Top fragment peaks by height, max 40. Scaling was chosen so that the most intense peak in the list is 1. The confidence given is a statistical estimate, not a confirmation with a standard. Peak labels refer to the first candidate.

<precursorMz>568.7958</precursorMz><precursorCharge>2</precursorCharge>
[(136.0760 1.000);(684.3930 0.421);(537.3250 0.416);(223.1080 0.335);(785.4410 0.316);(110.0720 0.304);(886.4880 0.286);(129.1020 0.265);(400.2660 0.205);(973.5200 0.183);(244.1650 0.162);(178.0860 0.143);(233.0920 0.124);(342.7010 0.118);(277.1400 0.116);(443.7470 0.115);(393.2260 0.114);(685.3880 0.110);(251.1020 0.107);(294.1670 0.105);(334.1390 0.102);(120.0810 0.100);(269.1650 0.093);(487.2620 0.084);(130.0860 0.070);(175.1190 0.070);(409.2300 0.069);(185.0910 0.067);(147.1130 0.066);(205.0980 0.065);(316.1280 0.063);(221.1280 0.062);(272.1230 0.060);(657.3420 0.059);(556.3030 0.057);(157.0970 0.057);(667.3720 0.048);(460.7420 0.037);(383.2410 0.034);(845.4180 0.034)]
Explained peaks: imm(H) 110.0720, imm(F) 120.0810, y1-H2O 129.1020, y1-NH3 130.0860, imm(Y) 136.0760, y1 147.1130, a2 223.1080, b2-H2O 233.0920, y2 244.1650, b2 251.1020, y4++ 269.1650, HR internal 294.1670, b3-H2O 334.1390, y5++ 342.7010, y3-NH3 383.2410, y6++ 393.2260, y3 400.2660, y7++ 443.7470, y8++ 487.2620, y4 537.3250, y5-NH3 667.3720, y5 684.3930, y6 785.4410, y7 886.4880, y8 973.5200
Top candidate: YSTTFHRPK
Match confidence: 99%
Alternative assignments: none in contention
Elemental formula: C52H77N15O14
Error: -0.3 ppm
Matched intensity: 83%
Bonds covered: 8 of 8
From protein: 60S ribosomal protein L25 (NCU06226, Q7SBS9)
Residues: 41-49
Organism: Neurospora crassa
Precursor neutral mass: 1135.577 Da

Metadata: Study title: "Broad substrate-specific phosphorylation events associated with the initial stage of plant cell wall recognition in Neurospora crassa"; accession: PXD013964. The analysed material came from Neurospora crassa. Enzyme used for proteolysis: trypsin. Data were collected on Q Exactive.